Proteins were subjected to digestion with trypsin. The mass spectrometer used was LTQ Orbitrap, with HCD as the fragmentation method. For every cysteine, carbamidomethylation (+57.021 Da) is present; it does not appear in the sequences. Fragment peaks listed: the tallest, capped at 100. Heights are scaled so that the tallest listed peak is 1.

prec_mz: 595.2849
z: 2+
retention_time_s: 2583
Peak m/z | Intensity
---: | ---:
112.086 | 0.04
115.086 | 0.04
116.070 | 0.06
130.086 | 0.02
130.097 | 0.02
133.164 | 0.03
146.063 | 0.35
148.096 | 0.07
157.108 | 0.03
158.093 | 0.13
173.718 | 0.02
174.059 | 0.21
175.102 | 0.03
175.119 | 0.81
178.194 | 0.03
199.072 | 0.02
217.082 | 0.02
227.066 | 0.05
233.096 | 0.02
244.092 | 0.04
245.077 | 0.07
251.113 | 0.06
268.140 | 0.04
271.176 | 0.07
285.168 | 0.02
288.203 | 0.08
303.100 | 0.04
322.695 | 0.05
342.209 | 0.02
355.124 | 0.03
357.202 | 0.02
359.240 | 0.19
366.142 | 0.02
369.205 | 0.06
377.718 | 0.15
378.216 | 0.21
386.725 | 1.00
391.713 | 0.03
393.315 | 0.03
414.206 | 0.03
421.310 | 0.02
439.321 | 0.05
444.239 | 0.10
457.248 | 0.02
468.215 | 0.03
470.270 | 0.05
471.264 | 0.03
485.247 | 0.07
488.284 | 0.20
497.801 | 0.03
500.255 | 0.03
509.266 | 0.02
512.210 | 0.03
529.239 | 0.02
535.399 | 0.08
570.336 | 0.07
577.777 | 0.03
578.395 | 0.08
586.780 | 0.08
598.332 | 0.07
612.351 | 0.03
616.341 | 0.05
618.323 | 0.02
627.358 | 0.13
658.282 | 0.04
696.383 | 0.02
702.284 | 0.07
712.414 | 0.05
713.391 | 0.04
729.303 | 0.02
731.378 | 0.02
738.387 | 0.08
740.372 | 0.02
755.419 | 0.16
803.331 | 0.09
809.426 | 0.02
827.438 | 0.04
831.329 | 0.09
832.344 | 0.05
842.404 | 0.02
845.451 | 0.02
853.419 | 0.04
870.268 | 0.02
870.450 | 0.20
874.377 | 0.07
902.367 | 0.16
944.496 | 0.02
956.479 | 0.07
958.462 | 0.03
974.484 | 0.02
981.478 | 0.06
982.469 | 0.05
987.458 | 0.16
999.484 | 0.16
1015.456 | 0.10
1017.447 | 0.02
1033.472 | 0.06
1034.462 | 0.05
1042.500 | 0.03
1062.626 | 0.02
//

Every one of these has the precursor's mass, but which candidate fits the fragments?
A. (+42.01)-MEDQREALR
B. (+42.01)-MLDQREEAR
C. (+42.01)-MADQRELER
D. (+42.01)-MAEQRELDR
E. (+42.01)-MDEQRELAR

A, peptide (+42.01)-MEDQREALR.

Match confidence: 99%
Fragment annotation:
| m/z | ion |
|---|---|
| 112.086 | immonium R-NH3 |
| 146.063 | a1+ |
| 157.108 | y1-H2O+ |
| 158.093 | y1-NH3+ |
| 174.059 | b1+ |
| 175.119 | y1+ |
| 217.082 | int ED-CO |
| 227.066 | int ED-H2O |
| 244.092 | int DQ |
| 245.077 | int ED |
| 271.176 | y2-NH3+ |
| 285.168 | int QR |
| 288.203 | y2+ |
| 303.100 | b2+ |
| 322.695 | y5++ |
| 359.240 | y3+ |
| 377.718 | y6-H2O++ |
| 378.216 | y6-NH3++ |
| 386.725 | y6++ |
| 444.239 | y7++ |
| 470.270 | y4-H2O+ |
| 485.247 | int QREA |
| 488.284 | y4+ |
| 529.239 | int EDQR |
| 627.358 | y5-NH3+ |
| 702.284 | b5+ |
| 755.419 | y6-NH3+ |
| 803.331 | a6+ |
| 831.329 | b6+ |
| 870.450 | y7-NH3+ |
| 874.377 | a7+ |
| 902.367 | b7+ |
| 987.458 | a8+ |
| 999.484 | y8-NH3+ |
| 1015.456 | b8+ |